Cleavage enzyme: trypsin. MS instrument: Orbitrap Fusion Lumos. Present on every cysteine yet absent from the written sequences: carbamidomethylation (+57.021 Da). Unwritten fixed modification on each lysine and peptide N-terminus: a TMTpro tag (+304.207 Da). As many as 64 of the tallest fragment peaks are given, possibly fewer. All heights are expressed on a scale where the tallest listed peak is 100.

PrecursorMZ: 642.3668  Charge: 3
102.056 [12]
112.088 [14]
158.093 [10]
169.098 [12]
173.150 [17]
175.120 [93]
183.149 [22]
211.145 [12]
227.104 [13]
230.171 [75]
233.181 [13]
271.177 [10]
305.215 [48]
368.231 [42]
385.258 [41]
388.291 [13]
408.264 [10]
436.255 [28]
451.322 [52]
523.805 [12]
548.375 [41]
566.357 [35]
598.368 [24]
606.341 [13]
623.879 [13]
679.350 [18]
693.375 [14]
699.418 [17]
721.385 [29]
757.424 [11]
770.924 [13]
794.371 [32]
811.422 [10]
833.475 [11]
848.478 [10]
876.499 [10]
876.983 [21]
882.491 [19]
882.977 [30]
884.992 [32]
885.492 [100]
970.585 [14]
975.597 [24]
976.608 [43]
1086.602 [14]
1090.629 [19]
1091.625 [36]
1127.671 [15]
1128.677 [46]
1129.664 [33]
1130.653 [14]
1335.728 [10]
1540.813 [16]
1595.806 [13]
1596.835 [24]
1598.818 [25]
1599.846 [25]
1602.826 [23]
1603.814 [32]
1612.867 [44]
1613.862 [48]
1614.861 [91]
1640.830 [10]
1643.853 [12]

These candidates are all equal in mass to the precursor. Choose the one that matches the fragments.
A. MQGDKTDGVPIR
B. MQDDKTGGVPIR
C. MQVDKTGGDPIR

B, peptide MQDDKTGGVPIR. Per candidate, the matched b and y ions number 8 for A, 12 for B and 5 for C.

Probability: 99%
What each peak is: immonium R-NH3 at 112.088; y(1)-NH3+ at 158.093; y(1)+ at 175.120; y(5)++ at 271.177; intact tag at 305.215; y(3)-NH3+ at 368.231; y(3)+ at 385.258; a(1)+ at 408.264; b(1)+ at 436.255; y(8)++ at 566.357; y(6)+ at 598.368; y(9)++ at 623.879; b(3)+ at 679.350; y(7)+ at 699.418; b(8)++ at 721.385; b(9)++ at 770.924; b(4)+ at 794.371